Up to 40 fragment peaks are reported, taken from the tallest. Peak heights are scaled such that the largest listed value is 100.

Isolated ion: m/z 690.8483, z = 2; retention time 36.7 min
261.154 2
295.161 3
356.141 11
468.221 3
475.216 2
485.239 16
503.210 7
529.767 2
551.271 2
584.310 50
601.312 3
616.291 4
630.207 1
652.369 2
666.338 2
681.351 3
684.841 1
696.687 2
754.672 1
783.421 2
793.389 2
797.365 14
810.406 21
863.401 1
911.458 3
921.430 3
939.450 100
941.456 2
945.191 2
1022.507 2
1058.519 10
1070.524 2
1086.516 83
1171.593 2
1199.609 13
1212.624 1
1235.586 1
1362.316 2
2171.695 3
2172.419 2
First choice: RVNDVPEEFLY
Confidence: 90%
Formula: C63H93N15O20 | Precursor error: +7.2 ppm | Explained intensity: 90% | Bond coverage: 7 of 10 | From protein: Protein transport protein Sec24A (SEC24A, O95486) | Species: Homo sapiens | Neutral mass: 1379.682 Da | Order not fixed by the main ion series: R1-D4
Ion assignments:
295.161  y2 +LY
797.365  y6
485.239  b4
584.310  b5 +V
681.351  b6 +P
810.406  b7 +E
939.450  b8 +E
1086.516  b9 +F
1199.609  b10 +L
468.221  b4-17
793.389  b7-17
921.430  b8-18
911.458  a8
1058.519  a9
1171.593  a10
261.154  internal-FL
356.141  internal-PEE
503.210  internal-PEEF
616.291  internal-PEEFL

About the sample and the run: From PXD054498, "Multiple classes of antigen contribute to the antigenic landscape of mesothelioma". The sample is from Homo sapiens. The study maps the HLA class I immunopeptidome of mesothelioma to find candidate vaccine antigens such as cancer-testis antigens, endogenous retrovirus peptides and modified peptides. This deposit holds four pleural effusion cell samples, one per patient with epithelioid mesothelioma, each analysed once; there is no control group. Sample conditions: material: pleural effusion cells; clinical group: epithelioid malignant pleural mesothelioma; extract: HLA class I peptides (W6/32 immunoprecipitation). Protease digestion: not performed. The instrument in this experiment was Bruker Daltonics timsTOF series.